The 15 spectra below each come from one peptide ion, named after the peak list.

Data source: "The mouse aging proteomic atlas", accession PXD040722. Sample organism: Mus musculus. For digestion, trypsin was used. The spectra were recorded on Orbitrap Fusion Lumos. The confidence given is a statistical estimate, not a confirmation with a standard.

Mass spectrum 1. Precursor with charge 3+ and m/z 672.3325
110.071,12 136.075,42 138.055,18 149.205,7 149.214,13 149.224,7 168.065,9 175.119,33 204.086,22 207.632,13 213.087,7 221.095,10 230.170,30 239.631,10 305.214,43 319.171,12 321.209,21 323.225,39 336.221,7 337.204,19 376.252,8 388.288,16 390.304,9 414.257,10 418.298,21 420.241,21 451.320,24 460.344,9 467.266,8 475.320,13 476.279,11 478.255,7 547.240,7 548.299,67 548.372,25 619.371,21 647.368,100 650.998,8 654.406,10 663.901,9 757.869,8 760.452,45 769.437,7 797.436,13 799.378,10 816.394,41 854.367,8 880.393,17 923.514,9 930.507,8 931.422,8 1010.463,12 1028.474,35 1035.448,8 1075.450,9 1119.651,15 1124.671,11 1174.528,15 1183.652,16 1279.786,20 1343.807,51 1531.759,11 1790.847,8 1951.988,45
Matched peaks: 175.119 = y1, 478.255 = y3, 239.631 = y3++, 880.393 = y7, 420.241 = b1, 548.299 = b2, 647.368 = b3, 760.452 = b4, 923.514 = b5, 414.257 = y3-CH4SO, 207.632 = y3-CH4SO++, 816.394 = y7-CH4SO, 931.422 = y8-CH4SO, 1028.474 = y9-CH4SO, 1075.450 = y9-NH3, 619.371 = a3, 650.998 = p-CH4SO+++, 136.075 = immonium Y, 305.214 = whole tag
Shortlist: {"(+304.21)-DQVIYPDSAEDM(+15.99)RR": "high, 99%"}
PTMs: a TMTpro tag on the N-terminus and oxidation on M12
Formula: C78[13C]7H136N22[15N]2O30S
Intensity explained: 45%
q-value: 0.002
Protein's organism: Mus musculus

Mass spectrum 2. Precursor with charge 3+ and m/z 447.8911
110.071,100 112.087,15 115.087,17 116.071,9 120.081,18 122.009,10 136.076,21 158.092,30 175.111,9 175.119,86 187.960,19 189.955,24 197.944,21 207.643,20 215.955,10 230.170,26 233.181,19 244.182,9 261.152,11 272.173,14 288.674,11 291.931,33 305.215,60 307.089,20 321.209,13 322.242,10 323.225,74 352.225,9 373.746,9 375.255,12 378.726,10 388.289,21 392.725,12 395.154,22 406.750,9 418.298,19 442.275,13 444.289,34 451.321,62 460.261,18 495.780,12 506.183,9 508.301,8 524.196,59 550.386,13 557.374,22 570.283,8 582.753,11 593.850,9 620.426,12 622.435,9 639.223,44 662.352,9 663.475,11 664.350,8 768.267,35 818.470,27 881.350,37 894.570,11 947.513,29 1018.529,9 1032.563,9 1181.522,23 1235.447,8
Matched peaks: 175.119 = y1, 395.154 = y3, 524.196 = y4, 639.223 = y5, 768.267 = y6, 881.350 = y7, 352.225 = b3++, 818.470 = b4, 947.513 = b5, 158.092 = y1-NH3, 307.089 = y2-NH3, 506.183 = y4-H2O, 557.374 = b2-NH3, 112.087 = immonium R-NH3, 305.215 = whole tag
Shortlist: {"[+304.2071]-RLEDEAC[+45.9877]R": "fairly high, 90%"}
Protein's organism: Mus musculus

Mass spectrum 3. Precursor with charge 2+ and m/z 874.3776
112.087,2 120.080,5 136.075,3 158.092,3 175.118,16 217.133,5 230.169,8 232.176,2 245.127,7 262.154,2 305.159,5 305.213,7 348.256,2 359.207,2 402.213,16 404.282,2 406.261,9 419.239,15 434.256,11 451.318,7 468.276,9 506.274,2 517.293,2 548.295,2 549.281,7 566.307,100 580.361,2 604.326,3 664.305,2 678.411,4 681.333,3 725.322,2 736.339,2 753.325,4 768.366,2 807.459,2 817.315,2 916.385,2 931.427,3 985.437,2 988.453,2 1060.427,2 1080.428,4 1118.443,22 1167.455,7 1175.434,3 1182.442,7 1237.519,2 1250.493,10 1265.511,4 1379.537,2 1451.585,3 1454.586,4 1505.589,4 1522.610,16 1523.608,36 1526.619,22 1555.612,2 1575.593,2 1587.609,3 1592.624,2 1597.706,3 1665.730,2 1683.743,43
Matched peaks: 175.118 = y1, 419.239 = y3, 566.307 = y4, 681.333 = y5, 768.366 = y6, 931.427 = y7, 1080.428 = y8, 1167.455 = y9, 434.256 = b1, 817.315 = b4, 1182.442 = b7, 158.092 = y1-NH3, 305.159 = y2-NH3, 402.213 = y3-NH3, 548.295 = y4-H2O, 549.281 = y4-NH3, 664.305 = y5-NH3, 1250.493 = y10-CH4SO, 517.293 = b2-CH4SO, 604.326 = b3-CH4SO, 753.325 = b4-CH4SO, 916.385 = b5-CH4SO, 1118.443 = b7-CH4SO, 1265.511 = b8-CH4SO, 1555.612 = b10-H2O, 406.261 = a1, 217.133 = internal FP-CO, 245.127 = internal FP, 112.087 = immonium R-NH3, 120.080 = immonium F, 136.075 = immonium Y, 305.213 = whole tag
Shortlist: {"[+304.2071]-EM[+15.9949]SC[+45.9877]YSDFPFR": "fairly high, 90%"}
Protein's organism: Mus musculus

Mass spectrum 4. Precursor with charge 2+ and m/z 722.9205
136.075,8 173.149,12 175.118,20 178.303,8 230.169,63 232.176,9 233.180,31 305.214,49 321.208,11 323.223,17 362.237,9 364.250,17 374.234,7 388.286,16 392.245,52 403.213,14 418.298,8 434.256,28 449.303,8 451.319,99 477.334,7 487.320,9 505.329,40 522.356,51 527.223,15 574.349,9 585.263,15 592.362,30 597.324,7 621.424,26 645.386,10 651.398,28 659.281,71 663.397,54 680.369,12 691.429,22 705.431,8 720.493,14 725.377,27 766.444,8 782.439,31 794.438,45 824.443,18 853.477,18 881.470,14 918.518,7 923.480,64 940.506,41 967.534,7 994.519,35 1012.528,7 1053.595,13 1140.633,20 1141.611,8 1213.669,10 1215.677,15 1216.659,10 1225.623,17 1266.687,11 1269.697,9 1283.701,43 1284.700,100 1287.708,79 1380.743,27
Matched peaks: 451.319 = y1, 522.356 = y2, 651.398 = y3, 782.439 = y4, 853.477 = y5, 940.506 = y6, 1053.595 = y7, 392.245 = b1, 505.329 = b2, 592.362 = b3, 663.397 = b4, 794.438 = b5, 923.480 = b6, 994.519 = b7, 487.320 = b2-H2O, 574.349 = b3-H2O, 645.386 = b4-H2O, 364.250 = a1, 477.334 = a2, 766.444 = a5, 305.214 = whole tag
Shortlist: {"(+304.21)-SLSAMEAK(+304.21)": "high, 99%"}
PTMs: a TMTpro tag on the N-terminus and a TMTpro tag on K8
Formula: C50[13C]14H111N11[15N]4O19S
Intensity explained: 44%
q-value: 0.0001
Protein's organism: Mus musculus

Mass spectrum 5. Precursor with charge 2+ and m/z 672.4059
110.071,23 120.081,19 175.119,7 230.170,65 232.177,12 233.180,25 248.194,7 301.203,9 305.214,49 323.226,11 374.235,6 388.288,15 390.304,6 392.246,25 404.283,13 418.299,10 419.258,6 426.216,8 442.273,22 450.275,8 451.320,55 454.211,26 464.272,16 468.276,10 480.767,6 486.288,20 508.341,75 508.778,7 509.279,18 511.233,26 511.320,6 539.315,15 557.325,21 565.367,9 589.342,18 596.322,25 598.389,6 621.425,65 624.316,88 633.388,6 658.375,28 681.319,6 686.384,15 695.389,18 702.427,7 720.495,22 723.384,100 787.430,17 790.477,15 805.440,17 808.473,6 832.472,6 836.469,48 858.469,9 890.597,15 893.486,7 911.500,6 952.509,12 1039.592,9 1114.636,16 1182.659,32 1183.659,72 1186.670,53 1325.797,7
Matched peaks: 451.320 = y1, 508.341 = y2, 621.425 = y3, 720.495 = y4, 890.597 = y6, 454.211 = b1, 511.233 = b2, 624.316 = b3, 723.384 = b4, 836.469 = b5, 893.486 = b6, 426.216 = a1, 596.322 = a3, 695.389 = a4, 808.473 = a5, 305.214 = whole tag
Shortlist: {"[+304.2071]-C[+45.9877]GLVIGK[+304.2071]": "fairly high, 90%"}
Protein's organism: Mus musculus

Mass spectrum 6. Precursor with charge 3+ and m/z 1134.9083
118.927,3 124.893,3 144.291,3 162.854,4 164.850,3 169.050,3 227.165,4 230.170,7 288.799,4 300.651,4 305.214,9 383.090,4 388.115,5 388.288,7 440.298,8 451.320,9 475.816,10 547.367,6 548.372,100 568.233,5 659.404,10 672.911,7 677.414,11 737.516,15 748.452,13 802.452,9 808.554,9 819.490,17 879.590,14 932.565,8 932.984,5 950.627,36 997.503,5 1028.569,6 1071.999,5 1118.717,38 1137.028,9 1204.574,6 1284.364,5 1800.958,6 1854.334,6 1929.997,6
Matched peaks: 451.320 = y1, 548.372 = y2, 677.414 = y3, 748.452 = y4, 819.490 = y5, 932.565 = y6, 737.516 = b1, 808.554 = b2, 879.590 = b3, 440.298 = b3++, 950.627 = b4, 475.816 = b4++, 1118.717 = b6, 672.911 = b8++, 932.984 = b12++, 997.503 = b13++, 1071.999 = b14++, 659.404 = y3-H2O, 1800.958 = b12-CH4SO, 1929.997 = b13-CH4SO, 305.214 = whole tag
Shortlist: {"[+304.2071]-K[+304.2071]AAAPAPEEEM[+15.9949]DEC[+45.9877]EQALAAEPK[+304.2071]": "fairly high, 90%"}
Protein's organism: Mus musculus

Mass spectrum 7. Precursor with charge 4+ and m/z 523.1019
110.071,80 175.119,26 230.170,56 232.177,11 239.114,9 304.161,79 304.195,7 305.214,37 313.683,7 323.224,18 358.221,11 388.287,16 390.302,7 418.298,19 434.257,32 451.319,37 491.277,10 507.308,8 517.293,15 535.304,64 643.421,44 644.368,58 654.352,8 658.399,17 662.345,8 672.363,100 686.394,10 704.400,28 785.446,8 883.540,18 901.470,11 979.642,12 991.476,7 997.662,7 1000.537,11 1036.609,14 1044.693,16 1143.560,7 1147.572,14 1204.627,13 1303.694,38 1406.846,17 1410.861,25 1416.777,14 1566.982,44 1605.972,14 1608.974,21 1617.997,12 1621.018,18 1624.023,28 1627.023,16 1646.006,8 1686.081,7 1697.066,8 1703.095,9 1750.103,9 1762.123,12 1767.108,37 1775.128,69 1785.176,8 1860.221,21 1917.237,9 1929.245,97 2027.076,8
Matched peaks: 451.319 = y1, 997.662 = y3, 418.298 = b1, 979.642 = b3, 390.302 = a1, 305.214 = whole tag
Shortlist: {"(+304.21)-IK(+304.21)ELNK(+304.21)K(+304.21)": "fairly high, 85%"}
PTMs: a TMTpro tag on the N-terminus, a TMTpro tag on K2, a TMTpro tag on K6 and a TMTpro tag on K7
Formula: C71[13C]28H173N15[15N]8O23
Intensity explained: 8%
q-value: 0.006

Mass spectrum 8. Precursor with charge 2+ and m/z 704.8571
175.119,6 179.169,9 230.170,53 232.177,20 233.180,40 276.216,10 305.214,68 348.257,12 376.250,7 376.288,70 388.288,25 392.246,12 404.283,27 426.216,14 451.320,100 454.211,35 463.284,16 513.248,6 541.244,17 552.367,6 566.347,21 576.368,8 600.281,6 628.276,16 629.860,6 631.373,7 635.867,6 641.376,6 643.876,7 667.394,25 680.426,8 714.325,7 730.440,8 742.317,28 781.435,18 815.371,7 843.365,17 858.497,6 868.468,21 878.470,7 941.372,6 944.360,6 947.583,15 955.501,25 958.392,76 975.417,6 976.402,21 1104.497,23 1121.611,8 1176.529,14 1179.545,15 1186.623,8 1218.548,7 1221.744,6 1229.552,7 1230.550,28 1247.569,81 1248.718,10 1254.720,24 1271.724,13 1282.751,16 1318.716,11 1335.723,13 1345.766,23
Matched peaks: 451.320 = y1, 566.347 = y2, 667.394 = y3, 781.435 = y4, 868.468 = y5, 955.501 = y6, 454.211 = b1, 541.244 = b2, 628.276 = b3, 742.317 = b4, 843.365 = b5, 958.392 = b6, 941.372 = b6-NH3, 426.216 = a1, 513.248 = a2, 600.281 = a3, 714.325 = a4, 815.371 = a5, 305.214 = whole tag
Shortlist: {"[+304.2071]-C[+45.9877]SSNTDK[+304.2071]": "fairly high, 90%"}
Protein's organism: Mus musculus

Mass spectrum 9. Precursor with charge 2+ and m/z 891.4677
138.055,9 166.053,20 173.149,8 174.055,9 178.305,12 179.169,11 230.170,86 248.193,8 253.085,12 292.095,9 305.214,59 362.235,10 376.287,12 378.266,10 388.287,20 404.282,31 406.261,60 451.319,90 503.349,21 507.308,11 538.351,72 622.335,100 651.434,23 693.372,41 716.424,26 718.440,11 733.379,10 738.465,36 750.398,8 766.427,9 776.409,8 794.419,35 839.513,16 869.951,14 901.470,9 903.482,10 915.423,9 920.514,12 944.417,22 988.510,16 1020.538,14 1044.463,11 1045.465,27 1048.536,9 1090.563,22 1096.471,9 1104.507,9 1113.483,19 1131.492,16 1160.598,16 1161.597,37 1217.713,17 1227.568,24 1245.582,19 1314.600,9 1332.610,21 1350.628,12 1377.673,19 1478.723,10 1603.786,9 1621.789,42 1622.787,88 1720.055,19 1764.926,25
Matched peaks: 451.319 = y1, 538.351 = y2, 651.434 = y3, 738.465 = y4, 839.513 = y5, 988.510 = y6, 1160.598 = y8, 406.261 = b1, 507.308 = b2, 622.335 = b3, 693.372 = b4, 794.419 = b5, 1044.463 = b7, 1131.492 = b8, 776.409 = b5-H2O, 1113.483 = b8-H2O, 378.266 = a1, 766.427 = a5, 305.214 = whole tag
Shortlist: {"[+304.2071]-TTDATC[+45.9877]TSLSK[+304.2071]": "fairly high, 90%"}
Protein's organism: Mus musculus

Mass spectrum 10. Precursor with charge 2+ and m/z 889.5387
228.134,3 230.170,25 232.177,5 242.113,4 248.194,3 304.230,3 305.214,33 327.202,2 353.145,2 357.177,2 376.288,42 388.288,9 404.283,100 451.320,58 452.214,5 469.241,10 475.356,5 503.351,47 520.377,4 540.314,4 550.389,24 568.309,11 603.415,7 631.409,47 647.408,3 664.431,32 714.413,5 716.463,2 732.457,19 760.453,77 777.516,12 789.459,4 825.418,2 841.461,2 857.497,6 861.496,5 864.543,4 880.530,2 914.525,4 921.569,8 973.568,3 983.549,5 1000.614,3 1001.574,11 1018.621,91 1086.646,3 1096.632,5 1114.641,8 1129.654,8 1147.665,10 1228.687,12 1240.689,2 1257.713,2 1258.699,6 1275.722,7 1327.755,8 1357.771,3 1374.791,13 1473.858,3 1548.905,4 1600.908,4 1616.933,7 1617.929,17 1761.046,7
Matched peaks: 451.320 = y1, 550.389 = y2, 664.431 = y3, 777.516 = y4, 864.543 = y5, 921.569 = y6, 1018.621 = y7, 1147.665 = y8, 1275.722 = y9, 1374.791 = y10, 404.283 = b1, 503.351 = b2, 631.409 = b3, 760.453 = b4, 857.497 = b5, 914.525 = b6, 1114.641 = b8, 1228.687 = b9, 1327.755 = b10, 647.408 = y3-NH3, 1000.614 = y7-H2O, 1129.654 = y8-H2O, 1257.713 = y9-H2O, 1258.699 = y9-NH3, 1357.771 = y10-NH3, 983.549 = b7-H2O, 1096.632 = b8-H2O, 376.288 = a1, 475.356 = a2, 603.415 = a3, 732.457 = a4, 1086.646 = a8, 880.530 = p-H2O++, 228.134 = internal VQ, 242.113 = internal PGS, 327.202 = internal LNV, 357.177 = internal VQE, 469.241 = internal PGSLN, 568.309 = internal PGSLNV, 305.214 = whole tag
Shortlist: {"(+304.21)-VVQEPGSLNVK(+304.21)": "high, 99%"}
PTMs: a TMTpro tag on the N-terminus and a TMTpro tag on K11
Formula: C67[13C]14H138N16[15N]4O23
Intensity explained: 85%
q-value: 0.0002

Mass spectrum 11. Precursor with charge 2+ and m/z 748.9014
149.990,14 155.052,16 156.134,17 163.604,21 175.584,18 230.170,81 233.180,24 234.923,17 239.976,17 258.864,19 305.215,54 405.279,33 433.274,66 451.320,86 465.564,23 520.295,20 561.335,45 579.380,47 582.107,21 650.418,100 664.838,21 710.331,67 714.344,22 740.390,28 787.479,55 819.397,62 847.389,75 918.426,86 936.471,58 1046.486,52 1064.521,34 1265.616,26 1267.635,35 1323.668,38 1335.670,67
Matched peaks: 451.320 = y1, 579.380 = y2, 650.418 = y3, 787.479 = y4, 936.471 = y5, 433.274 = b1, 561.335 = b2, 710.331 = b3, 847.389 = b4, 918.426 = b5, 1046.486 = b6, 405.279 = a1, 819.397 = a4, 740.390 = p-NH3++, 305.215 = whole tag
Shortlist: {"[+304.2071]-QQC[+45.9877]HAQK[+304.2071]": "fairly high, 90%"}
Protein's organism: Mus musculus

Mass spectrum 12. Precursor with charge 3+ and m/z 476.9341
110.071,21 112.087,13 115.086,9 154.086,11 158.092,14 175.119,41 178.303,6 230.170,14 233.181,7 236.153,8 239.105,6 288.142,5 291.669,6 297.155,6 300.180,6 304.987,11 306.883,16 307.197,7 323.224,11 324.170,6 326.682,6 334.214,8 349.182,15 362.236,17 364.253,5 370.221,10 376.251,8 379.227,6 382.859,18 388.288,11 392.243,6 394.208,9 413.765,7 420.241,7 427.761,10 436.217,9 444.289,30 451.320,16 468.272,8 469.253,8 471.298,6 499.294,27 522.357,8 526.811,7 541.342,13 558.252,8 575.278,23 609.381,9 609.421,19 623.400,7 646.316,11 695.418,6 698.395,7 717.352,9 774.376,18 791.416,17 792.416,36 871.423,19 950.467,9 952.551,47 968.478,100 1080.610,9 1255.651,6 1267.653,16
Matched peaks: 175.119 = y1, 349.182 = y3, 575.278 = y5, 288.142 = y5++, 646.316 = y6, 717.352 = y7, 774.376 = y8, 871.423 = y9, 436.217 = y9++, 968.478 = y10, 392.243 = b5++, 427.761 = b6++, 1080.610 = b8, 158.092 = y1-NH3, 558.252 = y5-NH3, 950.467 = y10-H2O, 541.342 = b2-NH3, 695.418 = b4-NH3, 297.155 = internal PGAA, 394.208 = internal PPGAA, 112.087 = immonium R-NH3
Shortlist: {"(+304.21)-RPPGAAPESSR": "high, 99%"}
PTMs: a TMTpro tag on the N-terminus
Formula: C54[13C]7H102N18[15N]2O19
Intensity explained: 40%
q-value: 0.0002
Protein's organism: Mus musculus

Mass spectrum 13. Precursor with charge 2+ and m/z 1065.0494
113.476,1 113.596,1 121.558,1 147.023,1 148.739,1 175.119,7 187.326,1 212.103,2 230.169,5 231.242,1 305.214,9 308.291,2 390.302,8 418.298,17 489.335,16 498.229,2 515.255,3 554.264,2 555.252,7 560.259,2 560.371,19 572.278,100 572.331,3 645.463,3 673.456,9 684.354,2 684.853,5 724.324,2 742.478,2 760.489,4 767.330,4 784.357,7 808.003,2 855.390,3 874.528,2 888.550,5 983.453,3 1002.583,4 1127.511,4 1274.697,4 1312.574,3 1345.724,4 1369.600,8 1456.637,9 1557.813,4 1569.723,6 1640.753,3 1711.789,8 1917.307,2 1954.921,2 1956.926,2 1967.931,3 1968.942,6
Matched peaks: 175.119 = y1, 515.255 = y4, 572.278 = y5, 784.357 = y7, 855.390 = y8, 983.453 = y10, 1127.511 = y12, 1312.574 = y14, 1369.600 = y15, 1456.637 = y16, 1569.723 = y17, 1640.753 = y18, 1711.789 = y19, 418.298 = b1, 489.335 = b2, 560.371 = b3, 673.456 = b4, 760.489 = b5, 874.528 = b7, 1002.583 = b8, 1274.697 = b12, 1345.724 = b13, 1557.813 = b15, 498.229 = y4-NH3, 554.264 = y5-H2O, 555.252 = y5-NH3, 767.330 = y7-NH3, 742.478 = b5-H2O, 390.302 = a1, 645.463 = a4, 212.103 = internal PN, 305.214 = whole tag
Shortlist: {"(+304.21)-LAALSGGQGSGAAPDGPNER": "high, 99%"}
PTMs: a TMTpro tag on the N-terminus
Formula: C82[13C]7H146N26[15N]2O32
Intensity explained: 85%
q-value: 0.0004
Protein's organism: Mus musculus

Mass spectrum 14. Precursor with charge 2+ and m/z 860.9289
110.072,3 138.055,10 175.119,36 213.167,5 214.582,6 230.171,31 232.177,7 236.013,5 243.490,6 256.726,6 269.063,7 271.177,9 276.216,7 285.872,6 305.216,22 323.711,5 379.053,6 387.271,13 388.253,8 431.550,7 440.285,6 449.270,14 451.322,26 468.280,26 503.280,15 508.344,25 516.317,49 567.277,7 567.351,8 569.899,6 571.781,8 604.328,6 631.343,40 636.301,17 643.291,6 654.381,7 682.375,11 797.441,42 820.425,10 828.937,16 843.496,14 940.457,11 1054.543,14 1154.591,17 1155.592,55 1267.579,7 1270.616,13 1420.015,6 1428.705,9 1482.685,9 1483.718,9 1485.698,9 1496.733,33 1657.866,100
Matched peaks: 175.119 = y1, 387.271 = y3, 516.317 = y4, 631.343 = y5, 940.457 = y8, 1154.591 = y10, 567.277 = b2, 271.177 = y2-NH3, 503.280 = b2-CH4SO, 604.328 = b3-CH4SO, 820.425 = b5-H2O, 828.937 = p-CH4SO++, 110.072 = immonium H, 305.216 = whole tag
Shortlist: {"(+304.21)-M(+15.99)DTIGHDDEVIR": "high, 99%"}
PTMs: a TMTpro tag on the N-terminus and oxidation on M1
Formula: C65[13C]7H118N18[15N]2O26S
Intensity explained: 30%
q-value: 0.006
Protein's organism: Mus musculus

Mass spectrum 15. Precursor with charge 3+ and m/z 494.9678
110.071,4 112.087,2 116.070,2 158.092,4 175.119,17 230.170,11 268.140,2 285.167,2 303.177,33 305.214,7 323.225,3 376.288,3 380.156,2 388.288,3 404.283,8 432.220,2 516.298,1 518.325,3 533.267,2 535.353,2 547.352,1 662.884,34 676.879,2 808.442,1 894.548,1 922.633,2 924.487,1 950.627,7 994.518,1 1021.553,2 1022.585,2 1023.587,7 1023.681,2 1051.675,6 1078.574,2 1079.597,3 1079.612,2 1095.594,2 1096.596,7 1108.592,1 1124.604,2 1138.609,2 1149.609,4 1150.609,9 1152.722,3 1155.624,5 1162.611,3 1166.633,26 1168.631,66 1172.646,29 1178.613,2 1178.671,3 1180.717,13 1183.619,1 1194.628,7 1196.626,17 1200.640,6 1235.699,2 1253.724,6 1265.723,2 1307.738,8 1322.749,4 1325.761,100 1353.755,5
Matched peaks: 175.119 = y1, 303.177 = y2, 432.220 = y3, 533.267 = y4, 1079.612 = y6, 404.283 = b1, 518.325 = b2, 950.627 = b3, 1051.675 = b4, 1180.717 = b5, 158.092 = y1-NH3, 285.167 = y2-H2O, 376.288 = a1, 922.633 = a3, 1023.681 = a4, 1152.722 = a5, 112.087 = immonium R-NH3, 305.214 = whole tag
Shortlist: {"(+304.21)-VNK(+304.21)TEQR": "high, 99%"}
PTMs: a TMTpro tag on the N-terminus and a TMTpro tag on K3
Formula: C51[13C]14H113N15[15N]4O19
Intensity explained: 22%
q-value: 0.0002
Protein's organism: Mus musculus